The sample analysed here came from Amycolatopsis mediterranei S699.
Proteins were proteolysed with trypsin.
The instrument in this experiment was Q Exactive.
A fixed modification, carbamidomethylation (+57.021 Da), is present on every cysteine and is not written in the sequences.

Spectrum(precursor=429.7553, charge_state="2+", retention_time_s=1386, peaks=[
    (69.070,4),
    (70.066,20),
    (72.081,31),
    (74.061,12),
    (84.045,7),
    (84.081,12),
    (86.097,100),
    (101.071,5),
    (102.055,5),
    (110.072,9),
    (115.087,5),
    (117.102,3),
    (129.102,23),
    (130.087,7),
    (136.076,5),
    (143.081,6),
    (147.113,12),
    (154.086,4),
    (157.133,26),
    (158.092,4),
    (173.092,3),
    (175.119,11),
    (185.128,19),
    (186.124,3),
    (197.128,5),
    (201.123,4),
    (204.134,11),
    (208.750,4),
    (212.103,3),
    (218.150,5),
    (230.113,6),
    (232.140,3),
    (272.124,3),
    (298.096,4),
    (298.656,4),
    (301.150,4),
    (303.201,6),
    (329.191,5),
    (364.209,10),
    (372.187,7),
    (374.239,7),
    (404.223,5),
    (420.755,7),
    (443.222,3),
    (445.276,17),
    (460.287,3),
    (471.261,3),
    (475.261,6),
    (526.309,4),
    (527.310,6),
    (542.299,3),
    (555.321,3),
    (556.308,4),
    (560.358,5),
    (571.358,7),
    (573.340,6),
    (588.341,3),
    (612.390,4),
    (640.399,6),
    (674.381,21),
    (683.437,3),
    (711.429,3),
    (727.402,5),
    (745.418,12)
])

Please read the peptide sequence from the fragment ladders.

A neutral mass of 857.496 Da follows from the precursor at m/z 429.7553 with charge 2+.

y ions read from the C-terminal end; the starting point is water plus a proton (19.018):
y1 147.113: +128.095 = K
y2 204.134: +57.021 = G
y3 303.201: +99.067 = V
y4 374.239: +71.038 = A
y5 445.276: +71.037 = A
y6 573.340: +128.064 = Q
y7 674.381: +101.041 = T
y8 745.418: +71.037 = A
MH+ exceeds the last y ion by 113.09, corresponding to L/I

From the N-terminus, the b series, with one proton (1.007) as its origin:
b2 185.128: +184.121 = tentatively A + L/I, order unknown
b ion 556.308: +371.180 = a gap that this step does not resolve
Subtract the last b ion from the whole peptide (MH+, less water): 284.18 = tentatively K + R, order unknown

The assignment is IATQAAVGK, and calculation gives its mass as 857.497 Da. The steps do not tell L from I, so the letters chosen there are not shown by the ladders.

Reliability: 99%
Identified fragments: 147.11 y1, 204.13 y2, 303.20 y3, 374.24 y4, 445.28 y5, 573.34 y6, 674.38 y7, 745.42 y8, 185.13 b2, 556.31 b6, 129.10 y1-H2O, 130.09 y1-NH3, 186.12 y2-H2O, 727.40 y8-H2O, 364.21 y8-H2O++, 157.13 a2, 173.09 internal AT, 212.10 internal TQ-H2O, 230.11 internal TQ, 301.15 internal ATQ, 372.19 internal ATQA, 72.08 imm V, 74.06 imm T, 84.05 imm Q-NH3, 84.08 imm K-NH3, 86.10 imm L/I, 101.07 imm Q
Likely co-fragmented peptide: AAELAGTAR [z=2] - 143.08 b2, 175.12 y1, 272.12 b3, 404.22 y4, 475.26 y5, 588.34 y6